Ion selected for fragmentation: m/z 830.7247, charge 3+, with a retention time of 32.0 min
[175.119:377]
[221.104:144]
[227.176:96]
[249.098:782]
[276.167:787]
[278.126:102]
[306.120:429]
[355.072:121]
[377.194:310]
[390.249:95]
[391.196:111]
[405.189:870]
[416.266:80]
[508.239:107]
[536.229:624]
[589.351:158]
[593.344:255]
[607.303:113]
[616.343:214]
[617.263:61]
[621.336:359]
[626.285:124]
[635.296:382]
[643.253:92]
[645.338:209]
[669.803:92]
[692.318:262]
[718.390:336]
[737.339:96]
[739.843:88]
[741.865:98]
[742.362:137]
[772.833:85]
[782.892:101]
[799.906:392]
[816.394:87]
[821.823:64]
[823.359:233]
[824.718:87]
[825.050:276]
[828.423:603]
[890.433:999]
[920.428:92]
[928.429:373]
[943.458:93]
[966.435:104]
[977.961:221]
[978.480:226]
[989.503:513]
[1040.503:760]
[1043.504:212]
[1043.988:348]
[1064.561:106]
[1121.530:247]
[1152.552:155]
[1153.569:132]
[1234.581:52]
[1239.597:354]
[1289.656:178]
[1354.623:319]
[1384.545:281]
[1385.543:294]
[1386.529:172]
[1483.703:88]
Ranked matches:
* HQ[Ammonia-loss]GVMVGMGQKDSYVGDEAQSKR, 75%
Neutral mass: 2489.152 Da
Marked peaks:
[175.119:377] = y1
[221.104:144] = a2
[227.176:96] = unassigned
[249.098:782] = b2
[276.167:787] = unassigned
[278.126:102] = a3
[306.120:429] = b3
[355.072:121] = unassigned
[377.194:310] = a4
[390.249:95] = y3
[391.196:111] = unassigned
[405.189:870] = b4
[416.266:80] = unassigned
[508.239:107] = unassigned
[536.229:624] = b5
[589.351:158] = unassigned
[593.344:255] = unassigned
[607.303:113] = a6
[616.343:214] = unassigned
[617.263:61] = unassigned
[621.336:359] = unassigned
[626.285:124] = b12²⁺
[635.296:382] = b6
[643.253:92] = unassigned
[645.338:209] = unassigned
[669.803:92] = b13²⁺
[692.318:262] = b7
[718.390:336] = y6
[737.339:96] = unassigned
[739.843:88] = unassigned
[741.865:98] = y13²⁺
[742.362:137] = y13²⁺+i
[772.833:85] = unassigned
[782.892:101] = unassigned
[799.906:392] = unassigned
[816.394:87] = y7-NH3
[821.823:64] = unassigned
[823.359:233] = b8
[824.718:87] = parent-H2O³⁺
[825.050:276] = parent-NH3³⁺
[828.423:603] = unassigned
[890.433:999] = y8
[920.428:92] = unassigned
[928.429:373] = y17²⁺
[943.458:93] = unassigned
[966.435:104] = unassigned
[977.961:221] = y18²⁺
[978.480:226] = unassigned
[989.503:513] = y9
[1040.503:760] = unassigned
[1043.504:212] = unassigned
[1043.988:348] = unassigned
[1064.561:106] = unassigned
[1121.530:247] = y21²⁺
[1152.552:155] = unassigned
[1153.569:132] = unassigned
[1234.581:52] = unassigned
[1239.597:354] = y11
[1289.656:178] = unassigned
[1354.623:319] = y12
[1384.545:281] = unassigned
[1385.543:294] = unassigned
[1386.529:172] = unassigned
[1483.703:88] = unassigned

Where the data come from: The sample material stems from Mus musculus. Experimental condition: strain: C2C12; material: myoblast cell protein extract; treatment: biotinylated lnc-GD2H RNA pulldown; extract: streptavidin RNA pulldown, excised gel band. The protease here was trypsin. Spectra were acquired on Q Exactive.